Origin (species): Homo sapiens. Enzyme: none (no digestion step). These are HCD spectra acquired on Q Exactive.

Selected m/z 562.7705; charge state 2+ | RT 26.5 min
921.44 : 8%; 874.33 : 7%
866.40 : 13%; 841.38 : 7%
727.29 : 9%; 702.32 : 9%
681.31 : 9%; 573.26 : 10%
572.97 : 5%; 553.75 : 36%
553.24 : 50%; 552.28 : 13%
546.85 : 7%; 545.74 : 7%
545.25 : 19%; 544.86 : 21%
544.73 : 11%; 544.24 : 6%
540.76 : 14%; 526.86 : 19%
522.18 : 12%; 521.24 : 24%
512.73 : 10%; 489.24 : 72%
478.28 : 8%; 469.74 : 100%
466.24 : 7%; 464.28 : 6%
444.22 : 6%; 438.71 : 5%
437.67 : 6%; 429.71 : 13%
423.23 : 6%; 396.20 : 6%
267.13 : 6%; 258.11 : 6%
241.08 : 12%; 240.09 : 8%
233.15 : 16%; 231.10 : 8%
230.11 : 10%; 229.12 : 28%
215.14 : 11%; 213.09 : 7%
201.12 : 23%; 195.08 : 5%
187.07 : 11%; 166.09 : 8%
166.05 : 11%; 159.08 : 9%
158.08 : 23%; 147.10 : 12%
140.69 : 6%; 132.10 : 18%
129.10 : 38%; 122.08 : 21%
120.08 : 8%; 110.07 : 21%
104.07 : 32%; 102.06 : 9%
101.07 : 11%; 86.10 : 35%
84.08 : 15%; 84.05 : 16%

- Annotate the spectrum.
  469.74 = y7^2+, 84.05 = Imm-E-18, 429.71 = b7^2+, 552.28 = y4, 187.07 = b2, 573.26 = b5, 102.06 = Imm-E, 159.08 = a2, 120.08 = Imm-F, 921.44 = y7-17, 166.09 = y1, 841.38 = b7-17, 267.13 = y2, 444.22 = b4, 423.23 = y3

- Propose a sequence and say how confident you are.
  GETREERTF (prob. 0.99)